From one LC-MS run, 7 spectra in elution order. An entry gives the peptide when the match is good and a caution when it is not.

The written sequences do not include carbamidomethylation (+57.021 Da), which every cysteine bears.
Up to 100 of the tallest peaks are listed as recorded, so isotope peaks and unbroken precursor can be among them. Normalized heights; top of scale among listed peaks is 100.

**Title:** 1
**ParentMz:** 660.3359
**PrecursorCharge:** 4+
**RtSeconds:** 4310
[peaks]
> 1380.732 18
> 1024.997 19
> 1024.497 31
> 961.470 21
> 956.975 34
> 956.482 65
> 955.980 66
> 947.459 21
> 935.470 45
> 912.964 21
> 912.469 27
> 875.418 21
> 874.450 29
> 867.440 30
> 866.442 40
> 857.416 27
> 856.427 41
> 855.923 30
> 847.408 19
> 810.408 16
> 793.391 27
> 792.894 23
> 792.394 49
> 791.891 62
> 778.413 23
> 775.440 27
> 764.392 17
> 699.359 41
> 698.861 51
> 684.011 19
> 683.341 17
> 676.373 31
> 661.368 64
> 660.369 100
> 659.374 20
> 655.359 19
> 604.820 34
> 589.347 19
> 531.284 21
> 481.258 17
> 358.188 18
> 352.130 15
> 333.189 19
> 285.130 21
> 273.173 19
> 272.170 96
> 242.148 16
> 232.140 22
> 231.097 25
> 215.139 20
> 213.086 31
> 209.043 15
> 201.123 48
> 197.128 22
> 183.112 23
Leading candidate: VTEIFHSLQGESTFAGRPCVFVR as its M+1 isotope [90%]
Modified residues: only the fixed ones
Intensity explained: 45%
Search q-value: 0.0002
Assigned peaks:
531.28 y(9)++
604.82 y(10)++
698.86 y(12)++
791.89 y(14)++
855.92 y(15)++
912.47 y(16)++
955.98 y(17)++
1024.50 y(18)++
683.34 y(18)+++
201.12 b(2)
847.41 y(15)-NH3++
947.46 y(17)-NH3++
183.11 b(2)-H2O
699.36 y(12)++ isotope
792.39 y(14)++ isotope
792.89 y(14)++ 2nd isotope
793.39 y(14)++ 3rd isotope
856.43 y(15)++ isotope
912.96 y(16)++ isotope
956.48 y(17)++ isotope
956.98 y(17)++ 2nd isotope
1025.00 y(18)++ isotope

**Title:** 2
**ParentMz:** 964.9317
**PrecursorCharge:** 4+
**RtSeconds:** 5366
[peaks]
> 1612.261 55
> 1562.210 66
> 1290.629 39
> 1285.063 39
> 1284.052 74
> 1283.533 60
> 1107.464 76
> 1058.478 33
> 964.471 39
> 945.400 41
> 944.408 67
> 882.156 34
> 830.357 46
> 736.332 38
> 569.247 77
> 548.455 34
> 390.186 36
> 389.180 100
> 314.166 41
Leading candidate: LAEEGTYHQFIPHTDRLDYVCAMYNNFAYCR as its M+2 isotope [60%]
Assigned peaks:
569.25 y(4)
830.36 y(6)
944.41 y(7)
1107.46 y(8)
1058.48 y(16)++
1283.53 y(20)++
314.17 b(3)

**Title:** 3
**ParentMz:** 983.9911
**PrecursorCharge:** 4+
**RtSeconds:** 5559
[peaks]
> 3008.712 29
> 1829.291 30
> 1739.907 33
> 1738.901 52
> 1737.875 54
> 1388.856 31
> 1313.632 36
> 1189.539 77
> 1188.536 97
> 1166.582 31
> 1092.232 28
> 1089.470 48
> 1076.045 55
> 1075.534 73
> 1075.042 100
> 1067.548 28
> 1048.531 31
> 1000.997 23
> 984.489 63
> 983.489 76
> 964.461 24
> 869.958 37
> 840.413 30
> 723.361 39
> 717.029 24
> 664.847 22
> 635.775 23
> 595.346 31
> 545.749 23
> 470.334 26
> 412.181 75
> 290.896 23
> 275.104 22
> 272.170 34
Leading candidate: YFEQQGHQAVPSSPLIPQADPTLLFTNAGMNQFKR as its M+2 isotope [60%]
Assigned peaks:
1313.63 y(11)
1075.04 y(19)++
717.03 y(19)+++
1089.47 b(9)
1188.54 b(10)
1737.88 y(32)-NH3++
412.18 a(3)
983.49 precursor++++
595.35 int. PSSPLI
1189.54 b(10) isotope

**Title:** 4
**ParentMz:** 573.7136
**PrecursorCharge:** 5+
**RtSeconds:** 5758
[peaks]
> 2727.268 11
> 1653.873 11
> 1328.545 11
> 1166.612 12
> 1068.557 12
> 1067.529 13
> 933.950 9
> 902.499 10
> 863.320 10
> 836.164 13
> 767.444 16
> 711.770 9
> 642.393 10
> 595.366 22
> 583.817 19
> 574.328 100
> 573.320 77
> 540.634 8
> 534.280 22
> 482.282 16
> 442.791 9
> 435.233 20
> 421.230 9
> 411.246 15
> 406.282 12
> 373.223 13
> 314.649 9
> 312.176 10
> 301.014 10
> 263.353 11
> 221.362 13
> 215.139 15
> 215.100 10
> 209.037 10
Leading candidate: GTLSIAHSIANAYALTIVGGGETALAVHR as its M+1 isotope [90%]
Modified residues: none
Intensity explained: 24%
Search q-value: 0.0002
Assigned peaks:
312.18 y(2)
411.25 y(3)
482.28 y(4)
595.37 y(5)
767.44 y(7)
534.28 y(11)++
1166.61 y(12)
583.82 y(12)++
902.50 y(27)+++

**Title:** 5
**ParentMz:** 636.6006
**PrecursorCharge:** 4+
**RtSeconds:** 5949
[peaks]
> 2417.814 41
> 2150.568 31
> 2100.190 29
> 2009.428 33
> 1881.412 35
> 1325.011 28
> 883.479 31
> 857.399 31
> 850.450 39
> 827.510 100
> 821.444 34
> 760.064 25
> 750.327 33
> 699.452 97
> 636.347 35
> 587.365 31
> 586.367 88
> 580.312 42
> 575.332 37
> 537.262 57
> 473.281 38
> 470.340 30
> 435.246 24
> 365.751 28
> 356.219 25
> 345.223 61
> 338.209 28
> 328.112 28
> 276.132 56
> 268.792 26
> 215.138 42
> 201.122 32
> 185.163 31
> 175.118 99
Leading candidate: FQPIHVQPPNIDETVQIIQGLR as its M+1 isotope [90%]
Modified residues: none
Intensity explained: 54%
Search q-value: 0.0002
Assigned peaks:
175.12 y(1)
345.22 y(3)
473.28 y(4)
586.37 y(5)
699.45 y(6)
827.51 y(7)
276.13 b(2)
850.45 b(7)
636.35 precursor++++
201.12 int. TV
537.26 int. PPNID
575.33 int. PIHVQ
587.37 y(5) isotope

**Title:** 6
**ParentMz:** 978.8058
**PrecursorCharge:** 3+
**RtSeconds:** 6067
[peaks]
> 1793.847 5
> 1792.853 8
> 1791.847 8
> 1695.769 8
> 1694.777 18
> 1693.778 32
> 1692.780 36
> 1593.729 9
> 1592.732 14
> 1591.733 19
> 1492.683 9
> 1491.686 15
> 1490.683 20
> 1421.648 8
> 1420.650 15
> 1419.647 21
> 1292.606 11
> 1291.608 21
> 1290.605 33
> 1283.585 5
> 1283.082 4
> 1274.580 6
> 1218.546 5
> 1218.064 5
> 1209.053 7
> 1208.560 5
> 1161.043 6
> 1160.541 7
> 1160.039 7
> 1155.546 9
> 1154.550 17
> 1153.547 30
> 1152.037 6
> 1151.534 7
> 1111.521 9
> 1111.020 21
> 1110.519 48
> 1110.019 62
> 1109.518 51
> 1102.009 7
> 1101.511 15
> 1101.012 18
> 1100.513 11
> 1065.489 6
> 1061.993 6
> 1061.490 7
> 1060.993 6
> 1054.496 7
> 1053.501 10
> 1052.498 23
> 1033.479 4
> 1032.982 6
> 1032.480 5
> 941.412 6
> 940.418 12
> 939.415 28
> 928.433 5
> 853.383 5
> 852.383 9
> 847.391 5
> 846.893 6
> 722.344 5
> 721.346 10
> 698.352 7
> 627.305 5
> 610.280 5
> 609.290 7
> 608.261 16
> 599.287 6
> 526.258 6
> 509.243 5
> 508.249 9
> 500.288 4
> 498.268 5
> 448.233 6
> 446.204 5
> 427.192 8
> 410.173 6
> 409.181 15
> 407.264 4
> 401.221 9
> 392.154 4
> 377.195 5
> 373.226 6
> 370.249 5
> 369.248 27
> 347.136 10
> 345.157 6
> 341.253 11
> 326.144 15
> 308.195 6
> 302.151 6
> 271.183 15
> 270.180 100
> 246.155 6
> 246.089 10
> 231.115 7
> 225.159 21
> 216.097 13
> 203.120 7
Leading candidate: GIVVMNTPGGNTVTTAEHTLSMICAMAR as its M+2 isotope [99%]
Modified residues: only the fixed ones
Intensity explained: 86%
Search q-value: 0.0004
Assigned peaks:
246.16 y(2)
377.20 y(3)
448.23 y(4)
608.26 y(5)
721.35 y(6)
852.38 y(7)
939.42 y(8)
1052.50 y(9)
1153.55 y(10)
1290.61 y(11)
1419.65 y(12)
1490.68 y(13)
1591.73 y(14)
1692.78 y(15)
846.89 y(15)++
1791.85 y(16)
1032.48 y(19)++
1060.99 y(20)++
1109.52 y(21)++
1160.04 y(22)++
270.18 b(3)
369.25 b(4)
500.29 b(5)
1100.51 y(21)-H2O++
1101.01 y(21)-NH3++
1151.53 y(22)-NH3++
1208.56 y(23)-NH3++
698.35 b(7)-NH3
341.25 a(4)
203.12 int. VM-CO
216.10 int. NT
231.12 int. VM
246.09 int. MN
326.14 int. PGGN
345.16 int. VMN
347.14 int. MNT
427.19 int. PGGNT
446.20 int. VMNT
526.26 int. PGGNTV
271.18 b(3) isotope
370.25 b(4) isotope
722.34 y(6) isotope
847.39 y(15)++ isotope
853.38 y(7) isotope
940.42 y(8) isotope
1032.98 y(19)++ isotope
1033.48 y(19)++ 2nd isotope
1053.50 y(9) isotope
1054.50 y(9) 2nd isotope
1061.49 y(20)++ isotope
1061.99 y(20)++ 2nd isotope
1101.51 y(21)-NH3++ isotope
1102.01 y(21)-NH3++ 2nd isotope
1110.02 y(21)++ isotope
1110.52 y(21)++ 2nd isotope
1111.02 y(21)++ 3rd isotope
1152.04 y(22)-NH3++ isotope
1154.55 y(10) isotope
1155.55 y(10) 2nd isotope
1160.54 y(22)++ isotope
1161.04 y(22)++ 2nd isotope
1209.05 y(23)-NH3++ isotope
1291.61 y(11) isotope
1292.61 y(11) 2nd isotope
1420.65 y(12) isotope
1421.65 y(12) 2nd isotope
1491.69 y(13) isotope
1492.68 y(13) 2nd isotope
1592.73 y(14) isotope
1593.73 y(14) 2nd isotope
1693.78 y(15) isotope
1694.78 y(15) 2nd isotope
1695.77 y(15) 3rd isotope
1792.85 y(16) isotope
1793.85 y(16) 2nd isotope

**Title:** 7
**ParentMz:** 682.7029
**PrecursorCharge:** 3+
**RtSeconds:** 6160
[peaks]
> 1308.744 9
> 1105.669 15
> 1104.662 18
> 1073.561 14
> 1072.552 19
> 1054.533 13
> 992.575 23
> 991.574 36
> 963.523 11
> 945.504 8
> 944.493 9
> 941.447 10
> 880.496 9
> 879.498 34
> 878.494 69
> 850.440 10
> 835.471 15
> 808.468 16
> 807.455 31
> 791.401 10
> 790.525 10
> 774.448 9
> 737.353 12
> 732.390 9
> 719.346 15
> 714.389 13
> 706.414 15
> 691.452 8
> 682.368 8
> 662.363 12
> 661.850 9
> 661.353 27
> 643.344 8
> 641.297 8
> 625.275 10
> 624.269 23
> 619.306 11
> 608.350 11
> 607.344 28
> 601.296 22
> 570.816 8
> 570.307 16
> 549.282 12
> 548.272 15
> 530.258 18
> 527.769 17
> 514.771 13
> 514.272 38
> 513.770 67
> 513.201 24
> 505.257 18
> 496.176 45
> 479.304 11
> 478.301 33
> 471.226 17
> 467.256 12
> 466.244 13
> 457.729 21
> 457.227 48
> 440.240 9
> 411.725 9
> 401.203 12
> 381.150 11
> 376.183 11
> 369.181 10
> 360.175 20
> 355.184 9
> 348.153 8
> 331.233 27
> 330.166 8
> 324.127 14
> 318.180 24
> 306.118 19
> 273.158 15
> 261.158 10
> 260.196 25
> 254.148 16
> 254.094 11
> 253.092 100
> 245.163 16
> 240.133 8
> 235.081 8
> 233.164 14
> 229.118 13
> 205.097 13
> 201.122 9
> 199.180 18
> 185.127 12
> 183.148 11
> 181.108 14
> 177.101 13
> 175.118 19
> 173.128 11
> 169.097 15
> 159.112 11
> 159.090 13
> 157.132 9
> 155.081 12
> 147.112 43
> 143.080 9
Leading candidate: HDAGDKLGFLIATVEFALK as its M+1 isotope [99%]
Modified residues: none
Intensity explained: 57%
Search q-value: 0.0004
Assigned peaks:
147.11 y(1)
260.20 y(2)
331.23 y(3)
478.30 y(4)
607.34 y(5)
706.41 y(6)
807.46 y(7)
878.49 y(8)
991.57 y(9)
1104.66 y(10)
1308.74 y(12)
253.09 b(2)
324.13 b(3)
381.15 b(4)
496.18 b(5)
624.27 b(6)
737.35 b(7)
369.18 b(7)++
941.45 b(9)
471.23 b(9)++
1054.53 b(10)
527.77 b(10)++
235.08 b(2)-H2O
306.12 b(3)-H2O
719.35 b(7)-H2O
360.18 b(7)-H2O++
661.35 b(13)-H2O++
682.37 precursor+++
157.13 int. IA-CO
173.13 int. TV-CO
177.10 int. GF-CO
185.13 int. IA
201.12 int. TV
205.10 int. GF
229.12 int. VE
233.16 int. FL-CO
261.16 int. FL
318.18 int. LGF
330.17 int. TVE
348.15 int. EFA
376.18 int. VEF
401.20 int. ATVE
254.09 b(2) isotope
479.30 y(4) isotope
608.35 y(5) isotope
625.28 b(6) isotope
661.85 b(13)-H2O++ isotope
879.50 y(8) isotope
880.50 y(8) 2nd isotope
992.58 y(9) isotope
1105.67 y(10) isotope

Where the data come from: The sample analysed here came from Nitrospira moscoviensis. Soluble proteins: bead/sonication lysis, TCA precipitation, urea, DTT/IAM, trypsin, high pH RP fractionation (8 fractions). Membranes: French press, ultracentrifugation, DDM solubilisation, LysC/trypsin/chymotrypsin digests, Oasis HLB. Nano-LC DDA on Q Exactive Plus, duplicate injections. The protease used was trypsin.